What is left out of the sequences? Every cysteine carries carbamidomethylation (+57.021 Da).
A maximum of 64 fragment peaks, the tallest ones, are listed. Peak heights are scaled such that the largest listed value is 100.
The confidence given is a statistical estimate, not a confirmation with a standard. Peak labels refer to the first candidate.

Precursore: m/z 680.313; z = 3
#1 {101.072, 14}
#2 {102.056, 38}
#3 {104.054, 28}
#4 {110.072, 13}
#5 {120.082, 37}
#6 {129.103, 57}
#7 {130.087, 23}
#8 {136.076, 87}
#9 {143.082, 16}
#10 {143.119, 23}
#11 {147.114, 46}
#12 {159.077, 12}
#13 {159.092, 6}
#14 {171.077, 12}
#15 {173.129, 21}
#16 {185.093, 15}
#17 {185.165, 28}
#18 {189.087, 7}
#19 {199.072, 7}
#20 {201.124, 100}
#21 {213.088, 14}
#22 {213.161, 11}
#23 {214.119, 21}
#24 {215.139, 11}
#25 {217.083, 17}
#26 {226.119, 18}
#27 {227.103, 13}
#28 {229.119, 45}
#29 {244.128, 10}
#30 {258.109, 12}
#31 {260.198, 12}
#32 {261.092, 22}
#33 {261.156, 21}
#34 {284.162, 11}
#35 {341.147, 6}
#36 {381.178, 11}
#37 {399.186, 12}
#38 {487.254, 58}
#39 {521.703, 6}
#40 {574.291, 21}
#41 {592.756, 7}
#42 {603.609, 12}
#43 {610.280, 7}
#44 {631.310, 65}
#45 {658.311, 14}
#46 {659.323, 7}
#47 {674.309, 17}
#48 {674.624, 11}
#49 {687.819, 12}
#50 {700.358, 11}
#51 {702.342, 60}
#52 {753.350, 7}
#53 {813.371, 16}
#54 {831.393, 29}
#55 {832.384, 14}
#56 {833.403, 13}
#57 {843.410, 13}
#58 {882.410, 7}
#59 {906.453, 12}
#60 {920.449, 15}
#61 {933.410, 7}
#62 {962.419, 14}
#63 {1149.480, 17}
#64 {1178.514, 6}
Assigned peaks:
147.114  y1 +K
261.156  y2 +N
487.254  y4 +PE
244.128  y4²⁺
574.291  y5 +S
631.310  y6 +G
702.342  y7 +A
831.393  y8 +E
962.419  y9 +M
1178.514  y11 +SE
229.119  b2 +DL
659.323  b6
129.103  y1-H2O
130.087  y1-NH3
813.371  y8-H2O
399.186  b4-H2O
843.410  b8-H2O
201.124  a2
674.309  precursor-H2O³⁺
674.624  precursor-NH3³⁺
171.077  internal-TS-H2O
185.093  internal-SP
189.087  internal-TS
199.072  internal-SE-H2O
215.139  internal-LT
217.083  internal-SE
227.103  internal-PE
258.109  internal-EAG
261.092  internal-EM
341.147  internal-PEN
102.056  E immonium
104.054  M immonium
Rank 1: DLTSLETTSEMEAGSPENK 99%
PTMs: none | Molecular formula: C82H135N21O37S | Intensity explained: 61% | Backbone bonds with an ion: 11 of 18 | Protein: Terminal uridylyltransferase 7 (TUT7, Q5VYS8) | Precursor neutral mass: 2037.917 Da | Order not shown by the fragments: D1-L2, T3-E6, S9-E10, P16-E17

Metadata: The biological source of the sample is Homo sapiens. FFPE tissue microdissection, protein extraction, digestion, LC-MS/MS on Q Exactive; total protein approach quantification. Digest: trypsin. MS/MS fragmentation: HCD.